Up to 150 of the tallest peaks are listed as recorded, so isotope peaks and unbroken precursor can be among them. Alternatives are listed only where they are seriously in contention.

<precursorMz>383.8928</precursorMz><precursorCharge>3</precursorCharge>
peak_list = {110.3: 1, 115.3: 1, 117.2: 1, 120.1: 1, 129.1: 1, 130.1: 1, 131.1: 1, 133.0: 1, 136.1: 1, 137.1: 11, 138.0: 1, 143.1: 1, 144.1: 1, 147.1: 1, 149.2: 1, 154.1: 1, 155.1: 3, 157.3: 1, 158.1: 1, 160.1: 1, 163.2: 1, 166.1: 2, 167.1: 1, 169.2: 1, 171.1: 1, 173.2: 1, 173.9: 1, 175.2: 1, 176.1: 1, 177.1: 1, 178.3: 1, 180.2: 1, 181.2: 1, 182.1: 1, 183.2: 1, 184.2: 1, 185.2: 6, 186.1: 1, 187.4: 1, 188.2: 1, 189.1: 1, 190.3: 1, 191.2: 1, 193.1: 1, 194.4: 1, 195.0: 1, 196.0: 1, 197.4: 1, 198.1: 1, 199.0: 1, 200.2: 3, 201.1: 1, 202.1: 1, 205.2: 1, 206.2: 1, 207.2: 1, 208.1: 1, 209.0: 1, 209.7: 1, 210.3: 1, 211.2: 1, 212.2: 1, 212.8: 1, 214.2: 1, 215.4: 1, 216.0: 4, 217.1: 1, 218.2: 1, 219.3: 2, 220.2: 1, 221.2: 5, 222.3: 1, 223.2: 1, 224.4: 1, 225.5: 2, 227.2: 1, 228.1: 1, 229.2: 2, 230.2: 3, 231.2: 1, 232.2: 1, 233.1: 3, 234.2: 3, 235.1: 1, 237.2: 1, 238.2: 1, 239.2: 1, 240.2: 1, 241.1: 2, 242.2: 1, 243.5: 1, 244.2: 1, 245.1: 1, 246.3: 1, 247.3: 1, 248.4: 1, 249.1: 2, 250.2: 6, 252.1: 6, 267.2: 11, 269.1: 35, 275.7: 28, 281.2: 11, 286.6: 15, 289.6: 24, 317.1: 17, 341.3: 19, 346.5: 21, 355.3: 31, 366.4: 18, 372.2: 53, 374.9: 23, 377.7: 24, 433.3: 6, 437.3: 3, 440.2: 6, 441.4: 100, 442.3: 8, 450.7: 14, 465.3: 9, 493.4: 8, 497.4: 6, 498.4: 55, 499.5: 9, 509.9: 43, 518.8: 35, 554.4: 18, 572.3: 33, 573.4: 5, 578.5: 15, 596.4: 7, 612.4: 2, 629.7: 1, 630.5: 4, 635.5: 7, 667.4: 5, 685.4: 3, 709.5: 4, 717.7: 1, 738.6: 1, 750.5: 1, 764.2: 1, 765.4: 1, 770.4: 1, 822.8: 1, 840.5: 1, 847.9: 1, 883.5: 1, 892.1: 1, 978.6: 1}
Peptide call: IK[Label:13C(6)15N(2)]SQLMTANK[Label:13C(6)15N(2)]
Estimated probability: 0.99
Theoretical neutral mass: 1148.6558 Da; Precursor error: +0.6 ppm; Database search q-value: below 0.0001; Organism: Staphylococcus aureus; Measured neutral mass: 1148.657 Da
Matched peaks: y4 or b8 2+ (441.4); b9 2+ (498.4); y9-H2O 2+ (509.9); y9 2+ (518.8); y2 (269.1); y5 (572.3); b6 2+ (355.3); b5 2+ (289.6); y9 3+ or b6-H2O 2+ (346.5); y5-H2O (554.4); y5 2+ (286.6); b5 (578.5); y8 2+ (450.7); b5-H2O 2+ or b5-NH3 2+ (281.2); y1-H2O (137.1); b4 (465.3); y2-NH3 (252.1); b2 (250.2); y5 M+1 (573.4); y4 2+ (221.2); y6-H2O (667.4); b6 (709.5); y6 (685.4); y1 (155.1); a4 (437.3)

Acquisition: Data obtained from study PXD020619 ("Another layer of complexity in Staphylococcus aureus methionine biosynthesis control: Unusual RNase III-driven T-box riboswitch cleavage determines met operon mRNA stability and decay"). Source species: Staphylococcus aureus subsp. aureus str. Newman. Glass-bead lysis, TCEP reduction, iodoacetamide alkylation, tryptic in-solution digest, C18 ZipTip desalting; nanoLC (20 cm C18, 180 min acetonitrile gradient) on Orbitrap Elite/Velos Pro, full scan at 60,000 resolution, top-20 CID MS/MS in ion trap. Sample conditions: strain: Newman; material: cells; medium: chemically defined medium without methionine; treatment: methionine addition after methionine deprivation; dose: 10 mM methionine. Digestion of the proteins employed trypsin. Fragment tolerance: 0.5 m/z.